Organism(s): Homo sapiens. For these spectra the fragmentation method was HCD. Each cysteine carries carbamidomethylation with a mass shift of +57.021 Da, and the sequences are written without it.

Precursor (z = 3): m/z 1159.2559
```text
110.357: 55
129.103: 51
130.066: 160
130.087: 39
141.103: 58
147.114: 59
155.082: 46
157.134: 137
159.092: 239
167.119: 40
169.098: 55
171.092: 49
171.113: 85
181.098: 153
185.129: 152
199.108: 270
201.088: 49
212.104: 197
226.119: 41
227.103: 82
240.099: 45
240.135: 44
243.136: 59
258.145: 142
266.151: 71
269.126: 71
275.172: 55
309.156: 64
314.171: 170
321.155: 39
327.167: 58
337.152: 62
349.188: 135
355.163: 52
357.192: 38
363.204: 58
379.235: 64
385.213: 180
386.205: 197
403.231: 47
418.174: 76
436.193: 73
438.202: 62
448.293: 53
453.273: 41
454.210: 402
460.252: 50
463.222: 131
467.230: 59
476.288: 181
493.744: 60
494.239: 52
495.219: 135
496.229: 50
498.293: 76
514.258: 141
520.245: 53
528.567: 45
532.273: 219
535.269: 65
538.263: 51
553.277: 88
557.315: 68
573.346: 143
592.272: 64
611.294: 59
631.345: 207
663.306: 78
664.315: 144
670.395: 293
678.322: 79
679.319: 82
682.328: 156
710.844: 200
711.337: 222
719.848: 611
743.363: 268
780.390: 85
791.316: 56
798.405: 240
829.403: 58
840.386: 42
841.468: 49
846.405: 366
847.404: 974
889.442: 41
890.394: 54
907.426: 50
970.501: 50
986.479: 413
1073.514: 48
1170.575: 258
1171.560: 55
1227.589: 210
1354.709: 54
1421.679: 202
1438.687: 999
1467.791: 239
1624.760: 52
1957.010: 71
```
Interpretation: ALEALEGGGPPPPPALPTWSVPNGPSPEEVEQQK
Confidence: confident
Chemical formula: C156H239N39O51 | Calculated mass: 3474.7307 Da | Error: +4.4 ppm | Protein match: Vasodilator-stimulated phosphoprotein (VASP, P50552) | Protein's organism: Homo sapiens
Peak assignments:
129.103	y1-H2O
130.087	y1-NH3
141.103	internal-PA-CO
147.114	y1
155.082	internal-GP
157.134	a2
159.092	imm(W)
167.119	b2-H2O
169.098	internal-PA
171.113	internal-PT-CO
181.098	internal-PT-H2O
185.129	b2
199.108	internal-PT
201.088	internal-EA
212.104	internal-PN
227.103	internal-PE
243.136	internal-LE
258.145	y2-NH3
266.151	internal-PPA
269.126	internal-PNG
275.172	y2
309.156	internal-GGPP
314.171	b3
349.188	internal-GPPP
363.204	internal-PPPA
379.235	internal-PPAL
385.213	b4
386.205	y3-NH3
403.231	y3
476.288	internal-PPPAL
493.744	y8^2
498.293	b5
514.258	y4-H2O
532.273	y4
573.346	internal-PPPPAL
631.345	y5
710.844	y13-H2O^2
711.337	y13-NH3^2
719.848	y13^2
743.363	y6-NH3
780.390	b9-H2O
798.405	b9
986.479	y8
1073.514	y9
1170.575	y10
1227.589	y11
1354.709	b15
1438.687	y13
1467.791	b16